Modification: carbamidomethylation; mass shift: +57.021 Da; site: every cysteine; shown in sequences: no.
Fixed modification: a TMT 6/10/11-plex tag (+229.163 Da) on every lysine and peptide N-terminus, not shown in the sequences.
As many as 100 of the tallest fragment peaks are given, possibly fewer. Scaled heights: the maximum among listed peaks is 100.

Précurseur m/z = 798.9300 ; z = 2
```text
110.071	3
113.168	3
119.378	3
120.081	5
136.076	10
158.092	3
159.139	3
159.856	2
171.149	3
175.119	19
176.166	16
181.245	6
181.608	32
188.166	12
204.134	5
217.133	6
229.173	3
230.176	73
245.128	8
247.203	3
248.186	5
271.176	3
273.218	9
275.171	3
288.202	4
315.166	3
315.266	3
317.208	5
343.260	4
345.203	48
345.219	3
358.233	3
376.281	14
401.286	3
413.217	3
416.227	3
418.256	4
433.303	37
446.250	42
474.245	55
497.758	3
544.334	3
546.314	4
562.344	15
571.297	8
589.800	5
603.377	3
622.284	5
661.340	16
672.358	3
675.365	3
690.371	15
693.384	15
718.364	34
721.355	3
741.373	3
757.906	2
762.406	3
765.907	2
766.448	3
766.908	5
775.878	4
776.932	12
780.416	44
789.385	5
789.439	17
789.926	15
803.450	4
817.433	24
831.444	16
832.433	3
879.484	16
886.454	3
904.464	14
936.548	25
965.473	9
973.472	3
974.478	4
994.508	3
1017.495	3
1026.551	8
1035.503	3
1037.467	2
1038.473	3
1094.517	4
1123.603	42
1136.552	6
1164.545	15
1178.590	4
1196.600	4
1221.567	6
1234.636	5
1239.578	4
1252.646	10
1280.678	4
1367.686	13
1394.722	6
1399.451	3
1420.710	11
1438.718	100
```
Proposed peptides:
- DEPFVSMEGK [very high]
PTMs: only the fixed ones | Molecular formula: C65[13C]8H115N13[15N]2O22S | Precursor mass error: +11.5 ppm | Matched intensity: 50% | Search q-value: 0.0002 | Protein match: Glutamate synthase [NADPH] small chain (gltD, P09832) | Residues: 279-288 | Observed mass: 1595.845 Da | Stretches of unproven order: none
Identified fragments:
mz,ion
474.245,b2
345.203,b1
780.416,y5
446.250,a2
1123.603,y8
433.303,y2
718.364,b4
817.433,b5
789.439,a5
879.484,y6
693.384,y4
562.344,y3
789.926,precursor-H2O^2
1164.545,b8
690.371,a4
904.464,b6
376.281,y1
1252.646,y9
1026.551,y7
571.297,b3
245.128,internal-PF
217.133,internal-PF-CO
1136.552,a8
1221.567,b9
1234.636,y9-H2O
120.081,Imm-F
317.208,a1
1035.503,b7
1017.495,b7-H2O
886.454,b6-H2O
675.365,y4-H2O
544.334,y3-H2O
762.406,y5-H2O

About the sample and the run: The sample material stems from Escherichia coli. The sample: strain: DH5-alpha; material: cell lysate digest; medium: LB broth. Digestion of the proteins employed trypsin. The mass spectrometer used was Orbitrap Fusion, with HCD as the fragmentation method.